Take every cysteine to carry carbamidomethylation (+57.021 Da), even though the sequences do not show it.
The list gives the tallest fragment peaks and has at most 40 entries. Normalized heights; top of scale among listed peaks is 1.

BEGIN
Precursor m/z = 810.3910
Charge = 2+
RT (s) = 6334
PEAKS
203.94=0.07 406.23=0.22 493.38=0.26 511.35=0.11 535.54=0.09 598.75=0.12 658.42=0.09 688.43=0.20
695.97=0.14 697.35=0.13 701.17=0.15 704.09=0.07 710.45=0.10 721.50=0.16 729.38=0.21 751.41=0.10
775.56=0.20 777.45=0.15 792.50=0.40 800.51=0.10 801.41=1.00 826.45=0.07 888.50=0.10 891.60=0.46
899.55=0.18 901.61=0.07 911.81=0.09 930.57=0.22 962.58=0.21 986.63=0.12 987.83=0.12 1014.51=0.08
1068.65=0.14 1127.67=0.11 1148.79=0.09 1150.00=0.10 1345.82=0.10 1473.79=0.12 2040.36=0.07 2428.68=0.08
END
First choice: ISEEAQAVADLSMAGK
Est. probability: 99%
Theoretical neutral mass: 1618.7872 Da
Mass error: -12.2 ppm
Share of listed intensity explained: 63%
Cleavages seen: 10 of 15
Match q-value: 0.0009
Taxon: Desulfonema limicola
Measured neutral mass: 1618.767 Da
Residues whose order the peaks leave open: I1-S2, E3-Q6, A14-G15
Marked peaks:
p-18^2	801.41
y9	891.60
y8	792.50
y5	493.38
y4	406.23
b7	729.38
y10	962.58
y8-17	775.56
b9	899.55
y7	721.50
a10	986.63
b15	1473.79
b11	1127.67
y14^2	710.45
a8	800.51
b13	1345.82
b6	658.42
b10	1014.51

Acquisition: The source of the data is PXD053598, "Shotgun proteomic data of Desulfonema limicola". Species of origin: Desulfonema limicola str. Jadebusen. Experimental condition: strain: Jadebusen; material: cells; extract: whole-cell urea/thiourea lysate, tryptic in-solution digest (shotgun). Proteins were subjected to digestion with trypsin. Spectra were acquired on Bruker Daltonics amaZon series. Low-resolution MS/MS; allow 0.5 m/z on fragment masses.